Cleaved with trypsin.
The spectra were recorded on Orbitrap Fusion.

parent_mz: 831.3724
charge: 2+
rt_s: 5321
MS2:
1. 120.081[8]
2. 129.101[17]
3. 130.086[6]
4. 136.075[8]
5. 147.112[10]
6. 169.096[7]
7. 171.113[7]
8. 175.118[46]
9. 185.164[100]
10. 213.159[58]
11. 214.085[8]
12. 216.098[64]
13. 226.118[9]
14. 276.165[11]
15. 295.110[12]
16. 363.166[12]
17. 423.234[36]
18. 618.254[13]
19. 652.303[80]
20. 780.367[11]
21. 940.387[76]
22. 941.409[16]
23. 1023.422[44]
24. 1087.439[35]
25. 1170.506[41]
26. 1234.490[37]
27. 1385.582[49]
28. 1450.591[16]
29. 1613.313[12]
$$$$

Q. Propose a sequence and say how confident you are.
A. VISQFM(+15.99)C(+57.02)QGGDFTR
Match confidence: very likely
Close rivals: none

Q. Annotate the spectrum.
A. 120.08 imm. F, 175.12 y1, 185.16 a2, 213.16 b2, 216.10 int. SQ, 276.17 y2, 295.11 int. FM(+15.99), 363.17 int. SQF, 423.23 y3, 652.30 y6, 780.37 y7, 940.39 y8, 1023.42 y9-CH4SO, 1087.44 y9, 1234.49 y10, 1385.58 y12-CH4SO

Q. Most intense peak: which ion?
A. The ion a2 gives the peak at m/z 185.164; it corresponds to the first 2 residues (VI), charge 1+, minus CO.

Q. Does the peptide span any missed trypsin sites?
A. Zero.

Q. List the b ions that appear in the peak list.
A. b2.

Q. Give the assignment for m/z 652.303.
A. Peak m/z 652.303 -> y6: the last 6 residues (GGDFTR), charge 1+.